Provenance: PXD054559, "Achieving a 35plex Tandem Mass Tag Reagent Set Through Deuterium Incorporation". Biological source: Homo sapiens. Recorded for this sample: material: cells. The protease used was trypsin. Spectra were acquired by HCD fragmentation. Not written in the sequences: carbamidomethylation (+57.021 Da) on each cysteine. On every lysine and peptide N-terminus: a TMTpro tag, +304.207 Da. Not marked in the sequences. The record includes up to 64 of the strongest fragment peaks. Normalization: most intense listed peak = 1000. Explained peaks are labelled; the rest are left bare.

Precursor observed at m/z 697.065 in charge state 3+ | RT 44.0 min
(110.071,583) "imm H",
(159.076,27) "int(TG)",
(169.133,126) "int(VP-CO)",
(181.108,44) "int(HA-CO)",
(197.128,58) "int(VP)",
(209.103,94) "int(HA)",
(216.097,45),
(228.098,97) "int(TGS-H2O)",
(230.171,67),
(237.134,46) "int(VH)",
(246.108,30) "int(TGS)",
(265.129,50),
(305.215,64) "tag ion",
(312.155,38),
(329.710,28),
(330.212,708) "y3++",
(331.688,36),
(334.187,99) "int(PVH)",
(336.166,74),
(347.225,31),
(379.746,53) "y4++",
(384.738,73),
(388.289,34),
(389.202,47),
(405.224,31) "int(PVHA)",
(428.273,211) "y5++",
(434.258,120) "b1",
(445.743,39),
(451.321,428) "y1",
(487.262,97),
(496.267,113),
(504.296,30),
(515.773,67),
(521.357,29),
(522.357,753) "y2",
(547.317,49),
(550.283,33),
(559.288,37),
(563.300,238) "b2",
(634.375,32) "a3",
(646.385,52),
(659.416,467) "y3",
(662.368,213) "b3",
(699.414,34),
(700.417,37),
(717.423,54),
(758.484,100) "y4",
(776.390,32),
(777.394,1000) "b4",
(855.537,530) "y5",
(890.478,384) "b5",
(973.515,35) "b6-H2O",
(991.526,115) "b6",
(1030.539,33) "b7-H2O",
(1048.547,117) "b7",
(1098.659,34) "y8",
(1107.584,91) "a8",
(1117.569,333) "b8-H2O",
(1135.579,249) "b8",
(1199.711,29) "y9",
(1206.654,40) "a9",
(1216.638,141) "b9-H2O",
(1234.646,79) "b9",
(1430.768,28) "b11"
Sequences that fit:
- EEVDLTGSVPVHAK | 99%
Mods: only the fixed ones
Formula: C80[13C]14H155N19[15N]4O29
Backbone bonds with an ion: 13 of 13
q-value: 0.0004
From protein: Leucine--tRNA ligase, mitochondrial (LARS2, Q15031)
Position in protein: 615-628
Measured neutral mass: 2088.173 Da